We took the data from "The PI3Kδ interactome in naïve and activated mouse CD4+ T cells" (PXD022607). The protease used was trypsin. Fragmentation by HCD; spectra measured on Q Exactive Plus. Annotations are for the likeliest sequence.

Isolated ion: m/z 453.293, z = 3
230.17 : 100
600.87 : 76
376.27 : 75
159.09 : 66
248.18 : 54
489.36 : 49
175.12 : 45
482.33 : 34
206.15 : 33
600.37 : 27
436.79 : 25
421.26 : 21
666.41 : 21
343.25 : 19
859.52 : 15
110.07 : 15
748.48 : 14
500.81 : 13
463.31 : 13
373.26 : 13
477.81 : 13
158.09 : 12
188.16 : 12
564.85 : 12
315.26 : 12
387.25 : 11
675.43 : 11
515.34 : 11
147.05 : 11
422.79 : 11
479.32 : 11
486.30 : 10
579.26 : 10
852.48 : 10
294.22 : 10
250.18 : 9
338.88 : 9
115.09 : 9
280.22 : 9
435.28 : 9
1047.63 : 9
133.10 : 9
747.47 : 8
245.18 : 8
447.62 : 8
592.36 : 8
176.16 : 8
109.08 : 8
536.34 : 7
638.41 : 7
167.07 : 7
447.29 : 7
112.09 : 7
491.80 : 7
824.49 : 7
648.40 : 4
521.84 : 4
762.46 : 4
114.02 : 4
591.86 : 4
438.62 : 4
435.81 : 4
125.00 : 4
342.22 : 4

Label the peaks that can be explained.
376.27 -> y1; 489.36 -> y2; 245.18 -> y2^2; 675.43 -> y3; 762.46 -> y4; 859.52 -> y5; 343.25 -> b1; 250.18 -> b2^2; 342.22 -> b4^2; 491.80 -> b6^2; 421.26 -> y5-H2O^2; 482.33 -> b2-NH3; 666.41 -> b4-NH3; 852.48 -> b5-NH3; 315.26 -> a1; 447.29 -> precursor-H2O^3; 447.62 -> precursor-NH3^3; 112.09 -> Imm-R-NH3; 159.09 -> Imm-W; 230.17 -> whole tag

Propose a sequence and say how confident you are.
- [TMT6plex]-LRPSWIK[TMT6plex]: 99%